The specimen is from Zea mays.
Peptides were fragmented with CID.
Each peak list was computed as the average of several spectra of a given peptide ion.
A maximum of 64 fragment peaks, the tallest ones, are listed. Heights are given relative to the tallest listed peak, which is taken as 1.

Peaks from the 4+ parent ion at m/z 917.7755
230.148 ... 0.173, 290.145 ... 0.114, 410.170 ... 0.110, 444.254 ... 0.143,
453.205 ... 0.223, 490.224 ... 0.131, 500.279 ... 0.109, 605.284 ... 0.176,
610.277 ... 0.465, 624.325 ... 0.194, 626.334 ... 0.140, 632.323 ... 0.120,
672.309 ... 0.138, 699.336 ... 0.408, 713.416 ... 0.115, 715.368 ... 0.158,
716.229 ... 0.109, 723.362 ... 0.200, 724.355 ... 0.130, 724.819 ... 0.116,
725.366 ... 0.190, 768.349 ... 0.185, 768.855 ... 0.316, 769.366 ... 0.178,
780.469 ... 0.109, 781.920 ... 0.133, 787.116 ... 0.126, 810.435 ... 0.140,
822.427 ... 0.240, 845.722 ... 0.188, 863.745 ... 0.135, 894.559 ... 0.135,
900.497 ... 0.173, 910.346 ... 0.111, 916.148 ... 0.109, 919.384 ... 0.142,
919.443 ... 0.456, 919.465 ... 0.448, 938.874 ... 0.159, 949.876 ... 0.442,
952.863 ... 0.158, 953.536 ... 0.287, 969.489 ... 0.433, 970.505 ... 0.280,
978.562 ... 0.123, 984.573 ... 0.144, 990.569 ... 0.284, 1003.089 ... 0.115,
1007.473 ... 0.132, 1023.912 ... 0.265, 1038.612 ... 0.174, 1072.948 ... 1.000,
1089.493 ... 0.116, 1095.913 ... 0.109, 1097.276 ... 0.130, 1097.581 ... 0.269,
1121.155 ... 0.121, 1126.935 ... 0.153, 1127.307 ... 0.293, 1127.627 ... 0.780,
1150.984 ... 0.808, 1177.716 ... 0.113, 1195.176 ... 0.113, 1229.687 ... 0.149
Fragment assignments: 610.28 [y(6)], 723.36 [y(7) +L], 822.43 [y(8) +V], 969.49 [y(9) +F], 1097.58 [y(10) +K], 1003.09 [y(18)^2+], 1038.61 [y(19)^2+ +A], 952.86 [y(26)^3+], 990.57 [y(27)^3+ +L], 290.15 [b(3) +AFA], 453.21 [b(4) +Y], 699.34 [b(6) +FV], 715.37 [b(13)^2+], 787.12 [b(21)^3+], 1229.69 [b(22)^2+ +V], 900.50 [b(24)^3+ +LK], 724.36 [y(7) iso1], 970.51 [y(9) iso1]
Proposed sequence: AFAYFVLSGGRFIYASLLRLLVLKFVLSMSASK
Certainty: strong
Lower-ranked matches: none found
Mods: none | Explained intensity: 29% | Protein: Cytochrome b-c1 complex subunit Rieske, mitochondrial (P49727) | Location: 111-143 | Protein's organism: Zea mays | Residues whose order the peaks leave open: A1-A3, F5-V6, S8-I13, S16-L21, S28-K33